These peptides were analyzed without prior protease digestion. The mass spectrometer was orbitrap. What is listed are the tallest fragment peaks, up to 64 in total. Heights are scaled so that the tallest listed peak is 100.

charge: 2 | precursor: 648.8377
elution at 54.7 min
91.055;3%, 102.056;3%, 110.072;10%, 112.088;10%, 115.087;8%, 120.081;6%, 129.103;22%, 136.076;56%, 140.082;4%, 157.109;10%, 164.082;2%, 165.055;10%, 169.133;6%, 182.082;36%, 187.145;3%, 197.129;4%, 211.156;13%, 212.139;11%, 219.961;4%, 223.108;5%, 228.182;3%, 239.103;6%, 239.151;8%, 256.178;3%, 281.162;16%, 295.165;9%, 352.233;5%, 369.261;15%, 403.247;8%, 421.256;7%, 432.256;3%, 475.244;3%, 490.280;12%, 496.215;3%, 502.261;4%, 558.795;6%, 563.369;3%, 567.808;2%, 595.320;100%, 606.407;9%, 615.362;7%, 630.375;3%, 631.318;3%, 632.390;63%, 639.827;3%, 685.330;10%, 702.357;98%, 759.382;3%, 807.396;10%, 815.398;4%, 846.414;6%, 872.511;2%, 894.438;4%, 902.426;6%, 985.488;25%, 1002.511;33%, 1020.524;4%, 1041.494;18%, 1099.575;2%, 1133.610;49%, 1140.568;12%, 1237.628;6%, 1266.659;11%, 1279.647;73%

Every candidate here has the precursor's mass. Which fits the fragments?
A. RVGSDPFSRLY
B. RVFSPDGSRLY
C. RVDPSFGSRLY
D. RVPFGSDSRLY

B
b and y ions that find a matching peak: 8 for A, 14 for B, 10 for C and 8 for D.

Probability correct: 99%
Annotation: y1 = 182.082, y2 = 295.165, y5 = 595.320, y7 = 807.396, y8 = 894.438, y9 = 1041.494, y10 = 1140.568, b2 = 256.178, b3 = 403.247, b4 = 490.280, b6 = 702.357, b7 = 759.382, b8 = 846.414, b9 = 1002.511, b2-NH3 = 239.151, b6-NH3 = 685.330, b9-NH3 = 985.488, a2 = 228.182, precursor-H2O++ = 639.827, imm. R-NH3 = 112.088, imm. F = 120.081, imm. Y = 136.076